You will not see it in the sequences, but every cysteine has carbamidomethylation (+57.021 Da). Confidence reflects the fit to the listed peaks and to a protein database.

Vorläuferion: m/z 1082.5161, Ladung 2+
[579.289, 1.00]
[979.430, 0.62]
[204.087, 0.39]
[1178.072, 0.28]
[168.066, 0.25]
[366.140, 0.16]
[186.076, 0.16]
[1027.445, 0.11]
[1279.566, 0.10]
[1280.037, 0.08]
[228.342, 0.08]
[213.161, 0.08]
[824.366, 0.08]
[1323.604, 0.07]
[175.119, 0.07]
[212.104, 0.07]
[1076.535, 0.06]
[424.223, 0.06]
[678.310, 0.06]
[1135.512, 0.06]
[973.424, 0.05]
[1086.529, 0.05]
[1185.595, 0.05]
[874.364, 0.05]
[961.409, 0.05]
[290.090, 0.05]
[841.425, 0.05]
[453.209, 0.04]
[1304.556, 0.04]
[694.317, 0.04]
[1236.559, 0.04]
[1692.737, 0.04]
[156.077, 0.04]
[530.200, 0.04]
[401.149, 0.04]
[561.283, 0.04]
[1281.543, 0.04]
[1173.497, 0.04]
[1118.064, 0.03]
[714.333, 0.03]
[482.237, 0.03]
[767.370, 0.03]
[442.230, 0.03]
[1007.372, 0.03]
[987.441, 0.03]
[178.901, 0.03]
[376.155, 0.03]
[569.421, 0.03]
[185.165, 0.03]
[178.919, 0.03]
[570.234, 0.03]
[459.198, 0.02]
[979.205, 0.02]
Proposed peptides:
1) LVVCGPSQSTGVPGMDPPSAAH (confidence 99%)
Chemical formula: C91H146N26O31S2
Precursor error: +4.1 ppm
Explained intensity: 45%
Species: Mus musculus
Cleavage: one end was not made by the enzyme
Stretches of unproven order: L1-V2, V3-Q8, P13-M15, P18-A21
Peak labels: y6 (579.289) | y10 (979.430) | b2 (213.161) | y14 (1323.604) | internal PPSAA (424.223) | y12 (1135.512) | b11 (1086.529) | b12 (1185.595) | b8 (841.425) | y7 (694.317) | y13 (1236.559) | y1 (156.077) | internal PGMD (401.149) | y6-H2O (561.283) | y5 (482.237) | a2 (185.165)

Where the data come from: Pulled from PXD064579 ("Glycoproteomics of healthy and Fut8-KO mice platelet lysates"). Biological source: Mus musculus. Proteins were cut into peptides with trypsin. Mass spectrometer Orbitrap Exploris 480, fragmentation HCD.